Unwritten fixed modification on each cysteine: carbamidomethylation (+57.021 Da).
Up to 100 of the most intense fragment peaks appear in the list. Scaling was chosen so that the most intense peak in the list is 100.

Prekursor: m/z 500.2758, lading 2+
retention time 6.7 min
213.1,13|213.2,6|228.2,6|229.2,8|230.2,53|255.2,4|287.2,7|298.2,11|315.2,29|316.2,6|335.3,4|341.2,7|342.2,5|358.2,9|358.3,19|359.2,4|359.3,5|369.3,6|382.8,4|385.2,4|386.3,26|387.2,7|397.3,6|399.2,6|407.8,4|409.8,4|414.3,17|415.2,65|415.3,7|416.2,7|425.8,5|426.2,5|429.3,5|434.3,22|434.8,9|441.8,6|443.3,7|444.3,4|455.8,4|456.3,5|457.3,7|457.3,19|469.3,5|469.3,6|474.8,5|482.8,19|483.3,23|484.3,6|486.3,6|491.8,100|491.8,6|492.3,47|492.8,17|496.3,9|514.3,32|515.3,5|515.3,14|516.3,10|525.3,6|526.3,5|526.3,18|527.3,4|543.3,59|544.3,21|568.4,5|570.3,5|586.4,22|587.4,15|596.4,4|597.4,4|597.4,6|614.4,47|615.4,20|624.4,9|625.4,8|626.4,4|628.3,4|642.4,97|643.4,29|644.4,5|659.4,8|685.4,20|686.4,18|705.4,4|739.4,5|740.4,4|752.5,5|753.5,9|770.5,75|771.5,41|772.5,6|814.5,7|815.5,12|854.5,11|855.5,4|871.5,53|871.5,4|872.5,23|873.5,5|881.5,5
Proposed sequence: KGEVEVKPN - very high
Modifications: none; Chemical formula: C43H74N12O15; Theoretical neutral mass: 998.5397 Da; Measured neutral mass: 998.537 Da; Peptide ends: one end was not made by the enzyme; Stretches of unproven order: none
Peaks accounted for: y2 = 230.2 | y3 = 358.3 | y4 = 457.3 | y5 = 586.4 | y6 = 685.4 | y7 = 814.5 | y8 = 871.5 | b3 = 315.2 | b4 = 414.3 | b5 = 543.3 | b6 = 642.4 | b7 = 770.5 | b8(2+) = 434.3 | y2-NH3 = 213.1 | y3-NH3 = 341.2 | y5-H2O = 568.4 | y8-NH3 = 854.5 | b3-NH3 = 298.2 | b4-NH3 = 397.3 | b5-H2O = 525.3 | b5-NH3 = 526.3 | b6-H2O = 624.4 | b7-H2O = 752.5 | b7-NH3 = 753.5 | a3 = 287.2 | y3 iso1 = 359.2 | b5-NH3 iso1 = 527.3 | b5 iso1 = 544.3 | b6 iso1 = 643.4 | b7 iso1 = 771.5 | y8-NH3 iso1 = 855.5

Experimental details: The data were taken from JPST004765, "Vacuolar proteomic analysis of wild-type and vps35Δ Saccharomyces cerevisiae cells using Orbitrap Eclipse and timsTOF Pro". Species: Saccharomyces cerevisiae. Vacuoles isolated from stationary-phase yeast cells; label-free LC-MS/MS acquired on Orbitrap Eclipse and timsTOF Pro for cross-validation. Protease: trypsin. The fragment scans are low resolution (about ±0.5 m/z).